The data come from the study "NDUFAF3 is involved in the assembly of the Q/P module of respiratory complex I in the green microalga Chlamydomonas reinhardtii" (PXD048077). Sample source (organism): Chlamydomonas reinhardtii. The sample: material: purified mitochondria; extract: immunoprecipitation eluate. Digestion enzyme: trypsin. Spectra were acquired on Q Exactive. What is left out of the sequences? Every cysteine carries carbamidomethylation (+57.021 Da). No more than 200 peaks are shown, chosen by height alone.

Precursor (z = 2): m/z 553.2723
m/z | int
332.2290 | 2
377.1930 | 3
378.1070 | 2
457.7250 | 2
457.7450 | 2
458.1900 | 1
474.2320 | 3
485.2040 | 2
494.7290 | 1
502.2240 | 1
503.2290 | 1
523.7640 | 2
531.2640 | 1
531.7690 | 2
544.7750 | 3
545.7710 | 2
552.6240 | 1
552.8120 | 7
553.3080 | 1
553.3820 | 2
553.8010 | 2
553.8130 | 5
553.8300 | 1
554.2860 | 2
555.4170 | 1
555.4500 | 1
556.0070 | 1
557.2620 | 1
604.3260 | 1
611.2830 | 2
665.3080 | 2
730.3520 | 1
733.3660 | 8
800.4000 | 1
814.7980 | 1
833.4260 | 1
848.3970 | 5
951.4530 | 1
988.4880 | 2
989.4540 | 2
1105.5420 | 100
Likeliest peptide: TRDEINAMR
Match confidence: 90%
PTMs: none
Elemental formula: C43H76N16O16S
Calculated monoisotopic mass: 1104.5346 Da
Precursor mass error: -4.1 ppm
Bond coverage: 5 of 8
Source protein: Pyruvate dehydrogenase E1 component subunit alpha (CHLRE_07g337650v5, A0A2K3DKC3)
Protein positions: 304-312
Measured neutral mass: 1104.530 Da
Peak annotations: 1105.5420 p, 733.3660 y6, 848.3970 y7, 474.2320 a4, 377.1930 y3, 485.2040 b4-NH3, 604.3260 y5, 502.2240 b4, 800.4000 b7